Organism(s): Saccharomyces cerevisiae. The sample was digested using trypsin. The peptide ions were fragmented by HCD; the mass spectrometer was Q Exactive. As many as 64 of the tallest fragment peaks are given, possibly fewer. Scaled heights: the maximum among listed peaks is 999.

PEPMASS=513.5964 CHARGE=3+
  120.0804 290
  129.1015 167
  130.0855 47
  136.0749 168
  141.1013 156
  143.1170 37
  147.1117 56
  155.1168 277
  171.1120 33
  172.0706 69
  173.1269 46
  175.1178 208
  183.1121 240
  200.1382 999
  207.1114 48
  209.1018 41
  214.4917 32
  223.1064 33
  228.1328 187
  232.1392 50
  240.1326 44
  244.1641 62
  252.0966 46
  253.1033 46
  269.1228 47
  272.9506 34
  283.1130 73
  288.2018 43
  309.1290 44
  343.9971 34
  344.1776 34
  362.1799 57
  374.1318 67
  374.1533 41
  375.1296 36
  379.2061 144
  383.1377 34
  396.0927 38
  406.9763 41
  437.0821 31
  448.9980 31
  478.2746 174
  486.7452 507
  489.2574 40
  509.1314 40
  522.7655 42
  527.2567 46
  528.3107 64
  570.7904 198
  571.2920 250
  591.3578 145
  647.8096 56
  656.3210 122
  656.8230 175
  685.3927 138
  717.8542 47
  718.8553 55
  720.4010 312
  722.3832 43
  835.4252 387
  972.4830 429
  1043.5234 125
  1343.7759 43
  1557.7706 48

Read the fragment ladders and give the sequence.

Precursor record: m/z 513.5964 | charge 3+ | neutral mass 1537.767 Da.

From the C-terminus, the y series, with water plus one proton (19.018) as its origin:
y1 175.1178: +156.1000 = R
y2 232.1392: +57.0214 = G
y3 379.2061: +147.0669 = F
y4 478.2746: +99.0685 = V
y5 591.3578: +113.0832 = L/I
y6 720.4010: +129.0432 = E
y7 835.4252: +115.0242 = D
y8 972.4830: +137.0578 = H
y9 1043.5234: +71.0404 = A
Whole peptide (MH+) minus the last y ion: 495.25 = unidentified residues

These steps get as far as [gap 495.25]AHDELVFGR, leaving the gaps open. L is written for L/I.

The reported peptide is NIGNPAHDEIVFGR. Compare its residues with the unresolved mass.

Gap 495.25 -> NIGNP (495.244)
The whole peptide comes to 1537.764 Da, against 1537.767 measured.

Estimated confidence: 99%
Interpreted peaks: 120.0804 (imm. F), 143.1170 (internal-IG-CO), 171.1120 (internal-IG), 172.0706 (internal-GN), 175.1178 (y1), 200.1382 (a2), 209.1018 (internal-AH), 228.1328 (b2), 232.1392 (y2), 269.1228 (internal-GNP), 362.1799 (y3-NH3), 379.2061 (y3), 478.2746 (y4), 486.7452 (y8(2+)), 570.7904 (y10(2+)), 571.2920 (y10(2+) 13C), 591.3578 (y5), 647.8096 (y12-NH3(2+)), 656.3210 (y12(2+)), 656.8230 (y12(2+) 13C), 720.4010 (y6), 835.4252 (y7), 972.4830 (y8), 1043.5234 (y9)